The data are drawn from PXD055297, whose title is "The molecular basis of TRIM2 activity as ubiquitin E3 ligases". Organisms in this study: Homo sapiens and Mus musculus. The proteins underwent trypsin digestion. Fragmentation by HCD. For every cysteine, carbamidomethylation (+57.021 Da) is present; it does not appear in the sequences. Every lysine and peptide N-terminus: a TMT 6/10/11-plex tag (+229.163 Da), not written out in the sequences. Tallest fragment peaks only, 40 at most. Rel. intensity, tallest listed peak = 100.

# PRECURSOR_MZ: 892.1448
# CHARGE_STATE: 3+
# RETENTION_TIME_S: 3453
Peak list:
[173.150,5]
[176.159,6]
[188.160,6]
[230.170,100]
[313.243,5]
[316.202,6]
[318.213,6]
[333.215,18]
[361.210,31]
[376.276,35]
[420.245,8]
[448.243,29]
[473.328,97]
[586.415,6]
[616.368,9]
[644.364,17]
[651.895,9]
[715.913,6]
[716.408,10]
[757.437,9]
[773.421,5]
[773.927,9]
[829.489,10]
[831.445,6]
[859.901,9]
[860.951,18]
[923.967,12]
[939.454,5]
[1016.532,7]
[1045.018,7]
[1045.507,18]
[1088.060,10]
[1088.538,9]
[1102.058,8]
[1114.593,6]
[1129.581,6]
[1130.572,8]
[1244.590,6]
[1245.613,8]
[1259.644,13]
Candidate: MSPVLQEDDEKDENIPK
Confidence: firm
Close rivals: none close
PTMs: only the fixed ones | Chemical formula: C107[13C]12H195N24[15N]3O39S | Monoisotopic mass: 2673.4140 Da | Error: -0.5 ppm | Bond coverage: 10 of 16 | Order not shown by the fragments: P3-V4, Q6-D8, E10-D12, E13-N14
Annotation:
whole tag	230.17
y2	473.33
y1	376.28
b1	361.21
b2	448.24
a1	333.22
b4	644.36
y8 2+ iso1	716.41
y5	829.49
y9 2+ iso1	773.93
b5	757.44
a4	616.37
a2	420.25
b14 2+	1045.02
b8	1129.58
b9	1244.59
y3	586.42
y8 2+	715.91
y9 2+	773.42